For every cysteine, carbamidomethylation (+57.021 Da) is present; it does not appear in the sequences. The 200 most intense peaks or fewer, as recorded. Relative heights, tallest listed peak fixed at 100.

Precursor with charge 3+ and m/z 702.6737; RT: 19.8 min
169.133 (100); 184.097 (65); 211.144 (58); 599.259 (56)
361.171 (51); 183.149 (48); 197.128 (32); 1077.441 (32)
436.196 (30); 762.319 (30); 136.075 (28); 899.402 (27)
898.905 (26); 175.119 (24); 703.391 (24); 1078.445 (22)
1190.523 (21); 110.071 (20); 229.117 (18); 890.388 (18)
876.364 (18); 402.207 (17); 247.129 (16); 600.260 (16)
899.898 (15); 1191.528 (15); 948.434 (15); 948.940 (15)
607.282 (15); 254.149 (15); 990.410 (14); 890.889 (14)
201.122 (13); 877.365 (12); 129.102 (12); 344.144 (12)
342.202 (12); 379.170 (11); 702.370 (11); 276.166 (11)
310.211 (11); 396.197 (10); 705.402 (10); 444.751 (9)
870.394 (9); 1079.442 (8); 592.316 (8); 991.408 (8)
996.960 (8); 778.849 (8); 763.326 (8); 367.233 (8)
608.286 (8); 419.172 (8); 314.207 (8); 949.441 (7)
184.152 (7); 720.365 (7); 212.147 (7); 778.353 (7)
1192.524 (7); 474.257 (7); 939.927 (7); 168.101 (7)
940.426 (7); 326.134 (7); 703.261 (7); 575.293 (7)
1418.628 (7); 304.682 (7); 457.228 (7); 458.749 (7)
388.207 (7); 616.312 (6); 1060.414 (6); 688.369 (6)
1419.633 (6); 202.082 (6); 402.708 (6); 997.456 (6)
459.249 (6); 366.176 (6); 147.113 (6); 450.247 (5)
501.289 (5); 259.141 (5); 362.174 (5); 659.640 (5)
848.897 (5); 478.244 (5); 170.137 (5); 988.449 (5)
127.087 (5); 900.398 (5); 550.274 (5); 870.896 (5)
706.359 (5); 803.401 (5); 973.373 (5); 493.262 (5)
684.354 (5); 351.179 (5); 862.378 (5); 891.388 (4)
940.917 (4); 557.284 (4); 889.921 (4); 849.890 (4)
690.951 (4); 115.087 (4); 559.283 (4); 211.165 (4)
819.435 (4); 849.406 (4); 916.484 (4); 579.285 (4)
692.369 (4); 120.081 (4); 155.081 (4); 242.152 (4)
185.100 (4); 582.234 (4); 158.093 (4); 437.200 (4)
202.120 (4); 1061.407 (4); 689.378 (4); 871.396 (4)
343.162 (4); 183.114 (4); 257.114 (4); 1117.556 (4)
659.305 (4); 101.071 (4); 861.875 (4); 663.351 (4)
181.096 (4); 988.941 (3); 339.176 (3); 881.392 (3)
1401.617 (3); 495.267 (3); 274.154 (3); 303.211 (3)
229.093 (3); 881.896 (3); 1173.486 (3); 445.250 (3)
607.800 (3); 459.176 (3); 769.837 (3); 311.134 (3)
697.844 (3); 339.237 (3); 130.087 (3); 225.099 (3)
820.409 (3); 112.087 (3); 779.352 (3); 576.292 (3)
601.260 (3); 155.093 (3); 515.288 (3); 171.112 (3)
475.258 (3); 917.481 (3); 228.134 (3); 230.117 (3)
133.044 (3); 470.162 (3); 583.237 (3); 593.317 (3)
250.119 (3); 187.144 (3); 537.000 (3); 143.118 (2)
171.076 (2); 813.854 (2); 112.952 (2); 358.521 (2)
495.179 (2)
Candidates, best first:
- LPVGPSHK[+100.0160]LSNNYYCTR [0.99]
Formula: C92H140N26O29S
Calculated mass: 2105.0000 Da
Precursor mass error: -0.4 ppm
Share of listed intensity explained: 64%
Bonds covered: 15 of 16
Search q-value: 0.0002
Protein: NADH dehydrogenase [ubiquinone] 1 alpha subcomplex subunit 7 (Ndufa7, Q9Z1P6)
Residues whose order the peaks leave open: P5-S6
Explained peaks: 110.071 = Imm-H, 112.087 = Imm-R-NH3, 127.087 = GP-CO internal, 133.044 = Imm-C(cam), 136.075 = Imm-Y, 155.081 = GP internal, 158.093 = y1-NH3, 169.133 = PV-CO internal, 170.137 = PV-CO internal isotope, 175.119 = y1, 183.114 = LS-H2O internal, 183.149 = a2, 184.152 = a2 isotope, 197.128 = PV internal, 201.122 = LS internal, 202.082 = SN internal, 211.144 = b2, 212.147 = b2 isotope, 225.099 = SH internal, 229.093 = NN internal, 254.149 = PVG internal, 259.141 = y2-NH3, 276.166 = y2, 310.211 = b3, 314.207 = K[+100.0160]L-CO internal, 339.237 = a4, 342.202 = K[+100.0160]L internal, 366.176 = HK[+100.0160] internal, 367.233 = b4, 379.170 = GPSH internal, 419.172 = y3-NH3, 436.196 = y3, 437.200 = y3 isotope, 458.749 = b8++, 459.249 = b8++ isotope, 515.288 = b9++, 575.293 = PVGPSH internal, 576.292 = PVGPSH internal isotope, 582.234 = y4-NH3, 583.237 = y4-NH3 isotope, 599.259 = y4, 600.260 = y4 isotope, 601.260 = y4 2nd isotope, 688.369 = b7, 689.378 = b7 isotope, 762.319 = y5, 763.326 = y5 isotope, 769.837 = y11-NH3++, 778.353 = y11++, 778.849 = y11++ isotope, 779.352 = y11++ 2nd isotope, 861.875 = y13-NH3++, 862.378 = y13-NH3++ isotope, 870.394 = y13++, 870.896 = y13++ isotope, 871.396 = y13++ 2nd isotope, 876.364 = y6, 877.365 = y6 isotope, 890.388 = y14-NH3++, 890.889 = y14-NH3++ isotope, 891.388 = y14-NH3++ 2nd isotope, 898.905 = y14++, 899.402 = y14++ isotope, 899.898 = y14++ 2nd isotope, 900.398 = y14++ 3rd isotope, 916.484 = b8, 917.481 = b8 isotope, 939.927 = y15-NH3++, 940.426 = y15-NH3++ isotope, 948.434 = y15++, 948.940 = y15++ isotope, 949.441 = y15++ 2nd isotope, 973.373 = y7-NH3, 988.449 = y16-NH3++, 990.410 = y7, 991.408 = y7 isotope, 996.960 = y16++, 997.456 = y16++ isotope, 1060.414 = y8-NH3, 1077.441 = y8, 1078.445 = y8 isotope, 1079.442 = y8 2nd isotope, 1173.486 = y9-NH3, 1190.523 = y9, 1191.528 = y9 isotope, 1192.524 = y9 2nd isotope, 1401.617 = y10-NH3, 1418.628 = y10, 1419.633 = y10 isotope

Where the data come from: The sample was sourced from Mus musculus. The sample: strain: C57BL/6; material: brain tissue; treatment: sham (saline injection); time: 3 days after surgery; extract: succinyllysine-enriched peptides. Cleavage enzyme: trypsin. Measured on Q Exactive HF (HCD).